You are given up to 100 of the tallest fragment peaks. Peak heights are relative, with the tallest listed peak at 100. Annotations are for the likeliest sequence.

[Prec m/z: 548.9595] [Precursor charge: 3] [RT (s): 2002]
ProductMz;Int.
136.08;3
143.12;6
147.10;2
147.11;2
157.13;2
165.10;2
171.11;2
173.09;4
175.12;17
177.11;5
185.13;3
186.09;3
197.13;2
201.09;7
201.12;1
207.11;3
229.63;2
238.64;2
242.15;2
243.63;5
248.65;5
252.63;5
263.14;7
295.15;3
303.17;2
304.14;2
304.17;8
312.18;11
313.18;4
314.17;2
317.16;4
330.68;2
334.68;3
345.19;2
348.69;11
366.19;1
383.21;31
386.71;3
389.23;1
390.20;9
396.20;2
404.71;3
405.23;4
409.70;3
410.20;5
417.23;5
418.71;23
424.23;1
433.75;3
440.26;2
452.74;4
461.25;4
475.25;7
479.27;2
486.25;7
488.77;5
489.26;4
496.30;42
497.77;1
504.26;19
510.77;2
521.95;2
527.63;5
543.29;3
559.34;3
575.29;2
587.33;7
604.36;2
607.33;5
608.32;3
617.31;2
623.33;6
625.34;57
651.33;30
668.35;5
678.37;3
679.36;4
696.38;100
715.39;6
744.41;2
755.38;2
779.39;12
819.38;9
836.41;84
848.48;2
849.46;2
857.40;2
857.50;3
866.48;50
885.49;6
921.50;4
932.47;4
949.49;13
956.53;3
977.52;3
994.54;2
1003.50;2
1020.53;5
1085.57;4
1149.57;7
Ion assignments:
mz,ion
175.12,y(1)
312.18,y(2)
383.21,y(3)
496.30,y(4)
248.65,y(4)^2
625.34,y(5)
313.18,y(5)^2
696.38,y(6)
348.69,y(6)^2
405.23,y(7)^2
866.48,y(8)
433.75,y(8)^2
994.54,y(9)
497.77,y(9)^2
304.14,b(2)
417.23,b(3)
504.26,b(4)
252.63,b(4)^2
651.33,b(5)
779.39,b(6)
390.20,b(6)^2
836.41,b(7)
418.71,b(7)^2
949.49,b(8)
475.25,b(8)^2
1020.53,b(9)
510.77,b(9)^2
1149.57,b(10)
575.29,b(10)^2
295.15,y(2)-17
366.19,y(3)-17
479.27,y(4)-17
607.33,y(5)-18
608.32,y(5)-17
304.17,y(5)-18^2
678.37,y(6)-18
679.36,y(6)-17
848.48,y(8)-18
849.46,y(8)-17
977.52,y(9)-17
488.77,y(9)-18^2
489.26,y(9)-17^2
440.26,b(4)-64
486.25,b(4)-18
243.63,b(4)-18^2
587.33,b(5)-64
317.16,b(5)-18^2
715.39,b(6)-64
819.38,b(7)-17
409.70,b(7)-18^2
410.20,b(7)-17^2
885.49,b(8)-64
932.47,b(8)-17
956.53,b(9)-64
1003.50,b(9)-17
1085.57,b(10)-64
389.23,a(3)
623.33,a(5)
921.50,a(8)
527.63,p-64^3
543.29,p-17^3
143.12,int. GL-28
157.13,int. LA-28
171.11,int. GL
173.09,int. AE-28
185.13,int. LA
186.09,int. QG
201.09,int. AE
201.12,int. LS
242.15,int. GLA
314.17,int. LAE
Potential peptides: {"RM[Oxidation]LSFQGLAELAHR": "99%"}
Molecular formula: C71H117N23O20S
Precursor error: +0.0 ppm
Matched intensity: 90%
Bond coverage: 12 of 13
Protein match: UDP-N-acetylglucosamine--peptide N-acetylglucosaminyltransferase 110 kDa subunit (OGT, O15294)
Taxon: Homo sapiens
Order not fixed by the main ion series: R1-M2

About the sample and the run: The sample was prepared from Homo sapiens. Experimental condition: material: gel band of OGT protein; extract: SDS-PAGE in-gel trypsin digest. Protease used: trypsin. Fragment spectra were generated by HCD and measured on Orbitrap Fusion Lumos.